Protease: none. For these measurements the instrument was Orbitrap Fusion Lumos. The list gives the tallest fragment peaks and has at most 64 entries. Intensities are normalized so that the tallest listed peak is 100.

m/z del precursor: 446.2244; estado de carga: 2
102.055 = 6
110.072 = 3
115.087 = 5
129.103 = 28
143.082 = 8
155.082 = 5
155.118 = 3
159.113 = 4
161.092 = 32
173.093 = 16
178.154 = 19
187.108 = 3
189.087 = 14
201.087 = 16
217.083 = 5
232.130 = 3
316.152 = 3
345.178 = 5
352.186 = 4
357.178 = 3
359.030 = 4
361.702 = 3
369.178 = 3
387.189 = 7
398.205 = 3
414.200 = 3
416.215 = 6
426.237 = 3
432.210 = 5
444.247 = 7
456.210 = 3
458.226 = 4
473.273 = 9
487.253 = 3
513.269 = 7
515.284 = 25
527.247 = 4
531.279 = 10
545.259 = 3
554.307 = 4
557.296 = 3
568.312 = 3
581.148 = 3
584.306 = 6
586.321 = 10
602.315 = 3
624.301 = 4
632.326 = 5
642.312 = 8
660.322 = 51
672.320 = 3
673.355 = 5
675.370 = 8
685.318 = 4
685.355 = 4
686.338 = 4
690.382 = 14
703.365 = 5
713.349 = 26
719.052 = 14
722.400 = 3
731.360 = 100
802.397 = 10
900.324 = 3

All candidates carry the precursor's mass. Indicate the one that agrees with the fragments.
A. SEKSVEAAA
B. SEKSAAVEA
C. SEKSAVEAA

Option: A; peptide: SEKSVEAAA.

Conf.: high
Peak assignments:
mz,ion
731.36,b7
660.32,b6
161.09,y2
713.35,b7-H2O
173.09,int EA-CO
201.09,int EA
189.09,a2
531.28,b5
802.40,b8
143.08,y2-H2O
675.37,y7
642.31,b6-H2O
444.25,int EKSV
513.27,b5-H2O
387.19,int SVEA
102.06,immonium E
432.21,b4
217.08,b2
345.18,b3
632.33,a6
703.37,a7
159.11,int SV-CO
357.18,b7-H2O++
414.20,b4-H2O
316.15,int SVE
232.13,y3
187.11,int SV